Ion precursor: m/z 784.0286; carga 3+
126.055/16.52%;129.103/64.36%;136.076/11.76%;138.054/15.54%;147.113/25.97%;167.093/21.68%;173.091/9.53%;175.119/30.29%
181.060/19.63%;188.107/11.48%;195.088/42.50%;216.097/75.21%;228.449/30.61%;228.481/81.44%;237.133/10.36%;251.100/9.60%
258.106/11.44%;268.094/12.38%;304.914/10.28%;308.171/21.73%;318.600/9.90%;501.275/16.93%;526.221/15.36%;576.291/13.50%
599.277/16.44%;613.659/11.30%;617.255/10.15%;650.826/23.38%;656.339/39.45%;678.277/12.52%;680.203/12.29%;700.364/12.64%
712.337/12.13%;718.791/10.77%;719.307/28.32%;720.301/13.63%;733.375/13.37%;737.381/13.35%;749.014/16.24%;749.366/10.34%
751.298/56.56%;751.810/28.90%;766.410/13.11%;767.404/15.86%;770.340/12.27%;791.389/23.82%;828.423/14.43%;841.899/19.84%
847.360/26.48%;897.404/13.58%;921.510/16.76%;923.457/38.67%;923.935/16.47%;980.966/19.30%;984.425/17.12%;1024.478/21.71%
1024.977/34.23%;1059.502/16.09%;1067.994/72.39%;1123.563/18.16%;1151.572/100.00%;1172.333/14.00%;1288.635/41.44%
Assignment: SQSSDYTGHVHPGTYTNTLER (very likely, 90%)
Elemental formula: C99H148N30O37; Precursor mass error: +0.8 ppm; Share of listed intensity explained: 41%; Cleavages seen: 9 of 20; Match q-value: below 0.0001; Residues the ladder does not order: S1-Q2, Y6-T7, G8-V10, P12-Y15, T16-E20
Peak identities: 136.076: immonium Y, 175.119: y1, 216.097: b2, 501.275: y4-NH3, 576.291: y10 2+, 712.337: y19 3+, 719.307: b14-NH3 2+, 733.375: y6, 751.298: b7-H2O, 791.389: y14 2+, 923.457: y16 2+, 980.966: y17 2+, 1024.478: y18 2+, 1024.977: y18 2+ 13C, 1067.994: y19 2+, 1151.572: y10, 1288.635: y11

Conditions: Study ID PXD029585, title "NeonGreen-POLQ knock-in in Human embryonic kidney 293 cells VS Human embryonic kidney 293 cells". Sample organism: Homo sapiens. Conditions of this sample: strain: HEK-293T; material: nuclear extract; extract: mNeonGreen-Trap immunoprecipitation. The protease used was trypsin. The instrument in this experiment was Orbitrap Exploris 480; ions were fragmented by HCD.